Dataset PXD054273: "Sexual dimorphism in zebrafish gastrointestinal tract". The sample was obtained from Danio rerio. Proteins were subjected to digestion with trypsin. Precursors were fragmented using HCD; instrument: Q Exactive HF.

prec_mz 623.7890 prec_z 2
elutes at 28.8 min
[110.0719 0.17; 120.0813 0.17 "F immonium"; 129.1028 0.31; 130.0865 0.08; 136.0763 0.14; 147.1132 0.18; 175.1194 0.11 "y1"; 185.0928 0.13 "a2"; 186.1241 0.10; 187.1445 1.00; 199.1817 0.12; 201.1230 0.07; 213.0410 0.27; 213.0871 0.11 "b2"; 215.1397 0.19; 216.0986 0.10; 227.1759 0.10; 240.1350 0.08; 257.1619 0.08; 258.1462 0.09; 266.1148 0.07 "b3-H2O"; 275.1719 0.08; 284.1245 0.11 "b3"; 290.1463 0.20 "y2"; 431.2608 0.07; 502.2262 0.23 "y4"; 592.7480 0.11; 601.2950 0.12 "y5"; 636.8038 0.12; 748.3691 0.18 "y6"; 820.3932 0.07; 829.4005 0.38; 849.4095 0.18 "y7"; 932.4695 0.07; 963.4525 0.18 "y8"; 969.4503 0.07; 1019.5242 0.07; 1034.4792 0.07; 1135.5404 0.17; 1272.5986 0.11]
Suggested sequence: DPANTFVPDDR
Confidence: very high
Next best: none in contention
PTMs: none; Chemical formula: C53H79N15O20; Precursor error: +0.7 ppm; Explained intensity: 28%; Source protein: Cathepsin K (ctsk, Q568D6); Residues: 104-114